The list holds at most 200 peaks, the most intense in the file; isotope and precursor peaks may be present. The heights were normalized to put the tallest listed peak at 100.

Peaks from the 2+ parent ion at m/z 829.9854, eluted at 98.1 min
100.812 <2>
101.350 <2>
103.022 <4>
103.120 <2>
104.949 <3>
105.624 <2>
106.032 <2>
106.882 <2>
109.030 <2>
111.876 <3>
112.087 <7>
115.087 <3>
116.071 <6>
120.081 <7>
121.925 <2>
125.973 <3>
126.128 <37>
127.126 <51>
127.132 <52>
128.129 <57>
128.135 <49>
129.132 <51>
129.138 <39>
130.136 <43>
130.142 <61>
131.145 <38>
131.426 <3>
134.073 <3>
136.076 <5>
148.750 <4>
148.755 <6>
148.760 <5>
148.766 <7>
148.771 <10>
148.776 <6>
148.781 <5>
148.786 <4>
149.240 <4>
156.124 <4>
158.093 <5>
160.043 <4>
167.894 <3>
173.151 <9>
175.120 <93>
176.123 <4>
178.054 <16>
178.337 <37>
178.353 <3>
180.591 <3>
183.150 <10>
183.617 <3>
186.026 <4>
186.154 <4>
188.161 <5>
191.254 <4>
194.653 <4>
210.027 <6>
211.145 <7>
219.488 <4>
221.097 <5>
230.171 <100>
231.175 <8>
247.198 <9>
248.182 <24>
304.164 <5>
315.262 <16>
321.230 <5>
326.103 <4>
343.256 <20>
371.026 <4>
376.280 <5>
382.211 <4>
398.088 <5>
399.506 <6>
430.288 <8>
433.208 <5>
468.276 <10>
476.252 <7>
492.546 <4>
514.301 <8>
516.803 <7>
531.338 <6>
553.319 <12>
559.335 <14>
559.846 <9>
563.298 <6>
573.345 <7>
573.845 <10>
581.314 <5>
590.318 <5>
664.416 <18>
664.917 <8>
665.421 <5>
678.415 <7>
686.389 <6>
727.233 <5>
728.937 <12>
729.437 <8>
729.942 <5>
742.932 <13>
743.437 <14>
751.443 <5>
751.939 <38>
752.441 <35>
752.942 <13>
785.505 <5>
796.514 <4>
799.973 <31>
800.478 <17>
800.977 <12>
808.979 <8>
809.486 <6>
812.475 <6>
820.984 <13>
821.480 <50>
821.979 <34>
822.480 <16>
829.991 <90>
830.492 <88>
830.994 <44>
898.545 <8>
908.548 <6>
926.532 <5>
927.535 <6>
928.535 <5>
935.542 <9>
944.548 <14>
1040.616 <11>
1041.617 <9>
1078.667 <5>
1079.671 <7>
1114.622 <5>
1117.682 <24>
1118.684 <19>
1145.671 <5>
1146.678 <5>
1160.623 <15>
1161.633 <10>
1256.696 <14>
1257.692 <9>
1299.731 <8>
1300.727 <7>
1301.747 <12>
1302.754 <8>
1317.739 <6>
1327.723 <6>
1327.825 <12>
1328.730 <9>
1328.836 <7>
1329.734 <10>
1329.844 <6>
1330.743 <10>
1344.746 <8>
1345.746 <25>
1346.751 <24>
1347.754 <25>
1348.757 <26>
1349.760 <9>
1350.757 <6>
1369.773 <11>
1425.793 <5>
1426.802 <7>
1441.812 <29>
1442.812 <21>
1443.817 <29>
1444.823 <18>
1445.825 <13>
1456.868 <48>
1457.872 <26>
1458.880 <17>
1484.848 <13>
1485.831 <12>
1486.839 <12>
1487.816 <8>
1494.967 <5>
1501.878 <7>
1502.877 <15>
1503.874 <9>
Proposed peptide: (tmt)-LSELIQPLPLER with a sodium ion in place of a proton (+21.982 Da); the site is not settled
ID confidence: fairly high, 90%
Protein: Kallikrein-6 (KLK6, Q92876)
Species: Homo sapiens
Observed mass: 1657.956 Da
Interpreted peaks: 112.087 is imm(R-NH3), 126.128 is tag reporter, 127.126 is tag reporter, 127.132 is tag reporter, 128.129 is tag reporter, 128.135 is tag reporter, 129.132 is tag reporter, 129.138 is tag reporter, 130.136 is tag reporter, 130.142 is tag reporter, 131.145 is tag reporter, 158.093 is y(1)-NH3+, 175.120 is y(1)+, 176.123 is y(1)+ 13C, 230.171 is cleaved tag, 231.175 is cleaved tag 13C, 304.164 is y(2)+, 315.262 is a(1)+, 343.256 is b(1)+, 430.288 is b(2)+, 514.301 is y(4)+, 553.319 is a(3)+, 563.298 is b(3)-H2O+, 581.314 is b(3)+, 820.984 is parent-H2O++, 821.480 is parent-NH3++, 821.979 is parent-NH3++ 13C, 822.480 is parent-NH3++ 13C2, 829.991 is parent++, 830.492 is parent++ 13C, 830.994 is parent++ 13C2, 935.542 is b(6)+, 1078.667 is y(9)+, 1117.682 is a(8)+, 1118.684 is a(8)+ 13C, 1145.671 is b(8)+, 1146.678 is b(8)+ 13C, 1456.868 is a(11)+, 1457.872 is a(11)+ 13C, 1458.880 is a(11)+ 13C2, 1484.848 is b(11)+

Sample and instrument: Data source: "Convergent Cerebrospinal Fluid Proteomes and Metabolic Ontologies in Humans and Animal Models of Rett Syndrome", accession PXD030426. Species listed for the study: Homo sapiens and Rattus norvegicus. The proteins had been digested by trypsin. Which instrument and fragmentation? Orbitrap Fusion Lumos and HCD.